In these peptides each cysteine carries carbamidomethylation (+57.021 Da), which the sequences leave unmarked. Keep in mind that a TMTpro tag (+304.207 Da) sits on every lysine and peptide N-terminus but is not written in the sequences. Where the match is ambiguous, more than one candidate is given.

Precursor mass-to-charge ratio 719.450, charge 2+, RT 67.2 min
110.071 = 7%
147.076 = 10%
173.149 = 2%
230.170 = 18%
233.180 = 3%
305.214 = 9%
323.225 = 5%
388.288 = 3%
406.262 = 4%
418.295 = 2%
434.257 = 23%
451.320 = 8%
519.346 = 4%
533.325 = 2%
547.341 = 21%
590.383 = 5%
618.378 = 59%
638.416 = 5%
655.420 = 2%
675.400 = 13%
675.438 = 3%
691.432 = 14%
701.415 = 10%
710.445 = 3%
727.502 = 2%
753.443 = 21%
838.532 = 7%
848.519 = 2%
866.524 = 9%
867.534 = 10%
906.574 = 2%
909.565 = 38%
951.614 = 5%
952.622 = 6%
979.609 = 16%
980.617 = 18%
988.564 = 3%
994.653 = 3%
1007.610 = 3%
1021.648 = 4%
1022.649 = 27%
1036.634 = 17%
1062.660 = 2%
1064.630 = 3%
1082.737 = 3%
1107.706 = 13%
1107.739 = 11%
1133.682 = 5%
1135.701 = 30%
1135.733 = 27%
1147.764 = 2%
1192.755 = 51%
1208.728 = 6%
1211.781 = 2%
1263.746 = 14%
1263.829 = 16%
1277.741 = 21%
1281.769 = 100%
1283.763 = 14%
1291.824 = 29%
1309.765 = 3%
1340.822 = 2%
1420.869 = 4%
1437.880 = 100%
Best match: GKDLIGVQ
Conf.: fairly confident
Modifications: only the fixed ones
Elemental formula: C52[13C]14H114N12[15N]4O18
Backbone bonds with an ion: 5 of 7
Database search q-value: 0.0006
Neutral mass: 1436.885 Da
Cleavage: one end was not made by the enzyme
Assignments: 1192.755: b6 | 909.565: b3 | 1291.824: b7 | 1135.733: b5 | 1022.649: b4 | 1263.829: a7 | 1107.739: a5 | 147.076: y1 | 305.214: cleaved tag | 710.445: parent-H2O(2+) | 994.653: a4

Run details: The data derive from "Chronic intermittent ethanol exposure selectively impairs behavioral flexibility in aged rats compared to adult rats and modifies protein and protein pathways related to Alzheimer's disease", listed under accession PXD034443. The sample was prepared from Rattus norvegicus. Recorded for this sample: material: hippocampus; time: young adult (8 weeks old at start); tmt mix: ethanol gavage and water gavage rats; fraction: 7. Protease: trypsin. Source instrument: Q Exactive HF.